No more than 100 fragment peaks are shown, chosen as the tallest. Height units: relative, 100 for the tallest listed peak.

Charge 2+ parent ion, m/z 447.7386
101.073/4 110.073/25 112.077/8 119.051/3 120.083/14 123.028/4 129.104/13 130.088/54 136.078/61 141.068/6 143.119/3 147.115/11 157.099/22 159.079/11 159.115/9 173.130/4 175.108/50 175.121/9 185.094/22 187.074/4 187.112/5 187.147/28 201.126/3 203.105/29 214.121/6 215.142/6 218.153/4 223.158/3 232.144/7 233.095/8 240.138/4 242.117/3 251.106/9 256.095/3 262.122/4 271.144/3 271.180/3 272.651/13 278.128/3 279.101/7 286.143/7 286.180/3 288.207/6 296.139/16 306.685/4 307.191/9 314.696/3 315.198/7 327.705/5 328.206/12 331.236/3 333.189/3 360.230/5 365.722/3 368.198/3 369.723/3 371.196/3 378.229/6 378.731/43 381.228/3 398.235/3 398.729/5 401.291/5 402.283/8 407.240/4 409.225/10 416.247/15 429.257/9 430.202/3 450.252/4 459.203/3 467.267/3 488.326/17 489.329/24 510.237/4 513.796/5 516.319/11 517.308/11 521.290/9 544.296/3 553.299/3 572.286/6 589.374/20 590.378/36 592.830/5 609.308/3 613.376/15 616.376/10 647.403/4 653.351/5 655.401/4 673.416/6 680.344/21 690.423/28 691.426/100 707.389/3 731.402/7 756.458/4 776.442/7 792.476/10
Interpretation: YDVN(deam)ALAK
Match confidence: 0.85
Chemical formula: C40H63N9O14 | Calculated mass: 893.4494 Da | Precursor mass error: +14.7 ppm | Bond coverage: 6 of 7 | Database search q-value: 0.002 | Order not fixed by the main ion series: N4-A5
Assigned peaks: {"y1-H2O": 129.10, "y1-NH3": 130.09, "imm Y": 136.08, "y1": 147.12, "y2-NH3": 201.13, "y2": 218.15, "a2": 251.11, "b2": 279.10, "y3": 331.24, "y5": 517.31, "y6": 616.38, "y7": 731.40}

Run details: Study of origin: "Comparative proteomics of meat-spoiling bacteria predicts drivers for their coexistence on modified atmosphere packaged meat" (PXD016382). Sample conditions: material: bacterial cells; medium: meat simulation medium; time: exponential growth phase. Proteins were subjected to digestion with trypsin. Spectra were recorded on Q Exactive HF-X using HCD fragmentation.